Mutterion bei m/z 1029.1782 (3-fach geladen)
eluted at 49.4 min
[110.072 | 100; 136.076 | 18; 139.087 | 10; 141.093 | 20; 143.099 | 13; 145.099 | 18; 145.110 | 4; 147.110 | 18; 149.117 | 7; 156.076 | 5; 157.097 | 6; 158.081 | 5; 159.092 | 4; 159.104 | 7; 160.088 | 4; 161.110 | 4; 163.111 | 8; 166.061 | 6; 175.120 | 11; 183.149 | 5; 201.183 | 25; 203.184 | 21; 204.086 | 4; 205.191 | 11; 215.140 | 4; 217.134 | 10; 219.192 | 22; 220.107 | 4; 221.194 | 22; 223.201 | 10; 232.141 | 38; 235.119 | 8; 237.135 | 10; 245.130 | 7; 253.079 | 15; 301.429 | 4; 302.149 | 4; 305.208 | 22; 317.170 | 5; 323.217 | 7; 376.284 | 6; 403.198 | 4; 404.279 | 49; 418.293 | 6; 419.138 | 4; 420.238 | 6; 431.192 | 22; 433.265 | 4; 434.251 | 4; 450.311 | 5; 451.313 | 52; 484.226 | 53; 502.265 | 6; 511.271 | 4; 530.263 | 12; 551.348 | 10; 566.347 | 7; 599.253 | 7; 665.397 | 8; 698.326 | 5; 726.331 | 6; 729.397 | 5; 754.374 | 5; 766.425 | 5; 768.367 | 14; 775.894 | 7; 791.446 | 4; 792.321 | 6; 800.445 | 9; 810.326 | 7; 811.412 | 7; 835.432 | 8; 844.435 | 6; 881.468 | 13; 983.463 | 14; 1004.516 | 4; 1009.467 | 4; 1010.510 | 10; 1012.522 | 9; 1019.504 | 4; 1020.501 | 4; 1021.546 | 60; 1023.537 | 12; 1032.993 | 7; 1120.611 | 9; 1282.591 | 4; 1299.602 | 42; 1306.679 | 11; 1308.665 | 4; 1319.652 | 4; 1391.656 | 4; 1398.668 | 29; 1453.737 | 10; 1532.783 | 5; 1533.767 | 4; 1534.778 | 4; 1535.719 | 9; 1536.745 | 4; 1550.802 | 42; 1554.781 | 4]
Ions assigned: 110.072 is imm H; 175.120 is y1; 217.134 is PF-CO internal; 232.141 is y2; 235.119 is HP internal; 237.135 is VH internal; 245.130 is PF internal; 302.149 is PFG internal; 376.284 is a1; 404.279 is b1; 419.138 is DESS internal; 431.192 is PFGE internal; 484.226 is y4; 502.265 is y9-H2O^2; 511.271 is y9^2; 530.263 is PFGEV internal; 551.348 is b2; 599.253 is y5; 665.397 is b3; 698.326 is y6; 768.367 is b11^2; 775.894 is y14^2; 811.412 is y7; 835.432 is y15-H2O^2; 844.435 is y15^2; 881.468 is b5; 983.463 is b15^2; 1004.516 is y9-NH3; 1010.510 is b6; 1021.546 is y9; 1032.993 is b16^2; 1120.611 is y10; 1282.591 is b9-NH3; 1299.602 is b9; 1306.679 is y12; 1398.668 is b10; 1453.737 is y13; 1532.783 is y14-H2O; 1533.767 is y14-NH3; 1534.778 is y14-NH3 iso1; 1535.719 is b11; 1550.802 is y14
Interpretation: [iTRAQ8plex]-VFNTDESSDVHPFGEVPILVDHDGR (0.99)
Molecular formula: C129[13C]7H205N36[15N]O45 | Calculated mass: 3084.5095 Da | Precursor mass error: +1.0 ppm | Share of listed intensity explained: 57% | Protein match: Putative acetylcholine receptor subunit alpha-type acr-16-like (C7M84_024377, A0A3R7QXW0) | Protein positions: 111-135 | Residues whose order the peaks leave open: T4-D5, S7-D9, G14-E15, P17-I18, H22-D23

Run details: Sample organism: Penaeus vannamei. The sample: material: hepatopancreas; treatment: white spot syndrome virus infection; time: 12 h post infection. Protease: trypsin. Instrument: Q Exactive HF.